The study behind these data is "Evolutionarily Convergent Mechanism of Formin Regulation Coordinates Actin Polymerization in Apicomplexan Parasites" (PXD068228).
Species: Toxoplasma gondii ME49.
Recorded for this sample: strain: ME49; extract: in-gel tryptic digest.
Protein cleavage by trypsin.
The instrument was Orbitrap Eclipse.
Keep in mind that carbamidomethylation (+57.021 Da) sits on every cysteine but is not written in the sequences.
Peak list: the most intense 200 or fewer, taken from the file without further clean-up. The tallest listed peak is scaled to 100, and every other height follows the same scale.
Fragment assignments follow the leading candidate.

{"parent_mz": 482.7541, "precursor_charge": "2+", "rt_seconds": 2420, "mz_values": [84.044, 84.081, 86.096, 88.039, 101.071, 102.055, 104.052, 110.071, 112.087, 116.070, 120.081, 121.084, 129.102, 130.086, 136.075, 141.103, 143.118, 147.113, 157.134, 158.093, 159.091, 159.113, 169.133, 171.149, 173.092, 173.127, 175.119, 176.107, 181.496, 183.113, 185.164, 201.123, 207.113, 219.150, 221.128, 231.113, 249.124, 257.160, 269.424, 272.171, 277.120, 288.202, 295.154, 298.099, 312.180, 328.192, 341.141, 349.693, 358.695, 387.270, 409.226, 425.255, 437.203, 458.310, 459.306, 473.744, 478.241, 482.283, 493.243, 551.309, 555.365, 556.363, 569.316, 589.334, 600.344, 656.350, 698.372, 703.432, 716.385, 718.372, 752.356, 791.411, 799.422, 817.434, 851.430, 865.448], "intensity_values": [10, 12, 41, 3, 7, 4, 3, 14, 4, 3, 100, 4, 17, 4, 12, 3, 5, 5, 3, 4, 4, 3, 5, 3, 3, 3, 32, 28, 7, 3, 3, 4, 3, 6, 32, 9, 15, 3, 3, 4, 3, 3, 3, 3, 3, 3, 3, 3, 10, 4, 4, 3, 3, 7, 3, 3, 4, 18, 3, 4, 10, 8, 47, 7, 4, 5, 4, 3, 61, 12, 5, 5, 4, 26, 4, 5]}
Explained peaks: y1 at 175.119; y2 at 312.180; y5 at 569.316; y6 at 716.385; y6++ at 358.695; y7 at 817.434; b2 at 249.124; y1-NH3 at 158.093; y2-NH3 at 295.154; y5-H2O at 551.309; y6-H2O at 698.372; y6-H2O++ at 349.693; y7-H2O at 799.422; b2-H2O at 231.113; a2 at 221.128; p-H2O++ at 473.744; Imm-L/I at 86.096; Imm-H at 110.071; Imm-R-NH3 at 112.087; Imm-F at 120.081; Imm-F 13C at 121.084
Matches:
* FTFSGLHR, probability 99%
Theoretical neutral mass: 963.4926 Da
Precursor mass error: +1.0 ppm
Matched intensity: 58%
Bonds covered: 5 of 7
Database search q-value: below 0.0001
Protein: DUF6827 domain-containing protein (TGME49_306650, S8G6Z4)
Location: 276-283
Protein's organism: Toxoplasma gondii
Measured neutral mass: 963.494 Da
Order not fixed by the main ion series: S4-L6